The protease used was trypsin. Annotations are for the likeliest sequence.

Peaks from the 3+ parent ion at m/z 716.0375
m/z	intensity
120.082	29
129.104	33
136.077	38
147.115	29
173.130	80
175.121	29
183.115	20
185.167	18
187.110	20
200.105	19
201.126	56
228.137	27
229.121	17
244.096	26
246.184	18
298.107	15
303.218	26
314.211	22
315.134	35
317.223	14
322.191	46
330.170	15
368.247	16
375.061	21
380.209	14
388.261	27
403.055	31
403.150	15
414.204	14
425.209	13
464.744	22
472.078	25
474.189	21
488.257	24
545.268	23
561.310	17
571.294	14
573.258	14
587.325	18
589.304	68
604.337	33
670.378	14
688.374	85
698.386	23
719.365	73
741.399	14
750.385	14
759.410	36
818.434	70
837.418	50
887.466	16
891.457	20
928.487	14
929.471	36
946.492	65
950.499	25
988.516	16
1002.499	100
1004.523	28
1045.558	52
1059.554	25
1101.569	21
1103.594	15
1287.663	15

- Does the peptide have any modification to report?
  No, none.

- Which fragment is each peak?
  147.12 = y1 +K; 246.18 = y2 +V; 317.22 = y3 +A; 388.26 = y4 +A; 604.34 = y6 +SE; 719.37 = y7 +D; 818.43 = y8 +V; 946.49 = y9 +Q; 1045.56 = y10 +V; 589.30 = b6; 688.37 = b7 +V; 759.41 = b8 +A; 887.47 = b9 +Q; 1002.50 = b10 +D; 1101.57 = b11 +V; 129.10 = y1-H2O; 928.49 = y9-H2O; 929.47 = y9-NH3; 464.74 = y9-H2O^2; 571.29 = b6-H2O; 741.40 = b8-H2O; 561.31 = a6; 200.11 = int(AQ); 228.14 = int(VQ); 244.10 = int(QD); 315.13 = int(AQD); 403.15 = int(DSEA); 414.20 = int(VAQD); 488.26 = int(PYAGV); 587.33 = int(PYAGVV); 136.08 = imm(Y)

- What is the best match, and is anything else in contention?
  TPYAGVVAQDVVQVDSEAAVK (near certain, 99%)

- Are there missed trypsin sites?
  Missed sites: 0.

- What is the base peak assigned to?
  The peak at m/z 1002.499 belongs to b10, i.e. the first 10 residues (TPYAGVVAQD), charge 1+.